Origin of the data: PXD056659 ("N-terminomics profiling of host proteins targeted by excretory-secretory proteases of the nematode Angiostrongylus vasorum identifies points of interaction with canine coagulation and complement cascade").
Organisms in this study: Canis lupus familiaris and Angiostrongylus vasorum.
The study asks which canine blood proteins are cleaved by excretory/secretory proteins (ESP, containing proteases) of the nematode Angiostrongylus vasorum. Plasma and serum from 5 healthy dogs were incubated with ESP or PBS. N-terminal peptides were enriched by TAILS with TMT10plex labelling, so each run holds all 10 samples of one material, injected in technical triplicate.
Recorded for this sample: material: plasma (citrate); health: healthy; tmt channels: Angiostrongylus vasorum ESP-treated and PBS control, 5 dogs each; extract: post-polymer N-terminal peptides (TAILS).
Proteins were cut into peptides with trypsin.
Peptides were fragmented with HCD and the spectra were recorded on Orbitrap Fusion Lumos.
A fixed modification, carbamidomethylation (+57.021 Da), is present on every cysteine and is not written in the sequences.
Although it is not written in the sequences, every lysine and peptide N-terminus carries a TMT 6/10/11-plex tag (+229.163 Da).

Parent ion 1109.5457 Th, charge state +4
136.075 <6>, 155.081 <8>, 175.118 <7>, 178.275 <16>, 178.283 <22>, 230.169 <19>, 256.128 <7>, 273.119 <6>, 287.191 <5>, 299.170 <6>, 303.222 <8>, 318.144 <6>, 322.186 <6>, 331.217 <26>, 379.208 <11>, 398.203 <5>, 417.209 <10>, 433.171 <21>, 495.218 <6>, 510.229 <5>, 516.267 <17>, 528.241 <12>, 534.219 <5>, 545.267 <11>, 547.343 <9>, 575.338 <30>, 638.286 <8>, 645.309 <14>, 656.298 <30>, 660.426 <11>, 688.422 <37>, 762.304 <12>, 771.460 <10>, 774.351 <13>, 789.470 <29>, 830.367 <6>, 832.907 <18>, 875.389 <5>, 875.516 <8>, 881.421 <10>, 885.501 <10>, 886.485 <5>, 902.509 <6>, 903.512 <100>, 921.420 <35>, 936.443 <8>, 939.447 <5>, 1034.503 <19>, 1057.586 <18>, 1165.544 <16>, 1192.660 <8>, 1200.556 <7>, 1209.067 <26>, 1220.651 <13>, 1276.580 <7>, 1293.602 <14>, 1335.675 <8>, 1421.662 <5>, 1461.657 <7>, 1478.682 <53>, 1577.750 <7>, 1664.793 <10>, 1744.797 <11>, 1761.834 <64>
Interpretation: TPFITNPGYDTGNGIQLPGTSGQQPSVGQQMIFEEHGFR - secure
Modifications: only the fixed ones | Molecular formula: C193[13C]4H297N52[15N]O62S | Theoretical neutral mass: 4434.1542 Da | Mass error: -0.1 ppm | Matched intensity: 81% | Backbone bonds with an ion: 23 of 38
Fragment matches: 175.118 = y1, 322.186 = y2, 379.208 = y3, 516.267 = y4, 645.309 = y5, 774.351 = y6, 921.420 = y7, 1034.503 = y8, 1165.544 = y9, 1293.602 = y10, 1421.662 = y11, 1478.682 = y12, 1577.750 = y13, 1761.834 = y15, 881.421 = y15(2+), 1209.067 = y22(2+), 331.217 = b1, 575.338 = b3, 688.422 = b4, 789.470 = b5, 903.512 = b6, 1057.586 = b8, 1220.651 = b9, 1335.675 = b10, 1276.580 = y10-NH3, 1461.657 = y12-NH3, 1744.797 = y15-NH3, 936.443 = y16-H2O(2+), 1200.556 = y22-NH3(2+), 771.460 = b5-H2O, 885.501 = b6-H2O, 886.485 = b6-NH3, 303.222 = a1, 547.343 = a3, 660.426 = a4, 875.516 = a6, 1192.660 = a9, 155.081 = int PG, 256.128 = int PGT, 273.119 = int TGN, 299.170 = int GIQ, 318.144 = int PGY, 433.171 = int PGYD, 528.241 = int PGTSGQ, 534.219 = int PGYDT, 136.075 = imm Y, 230.169 = whole tag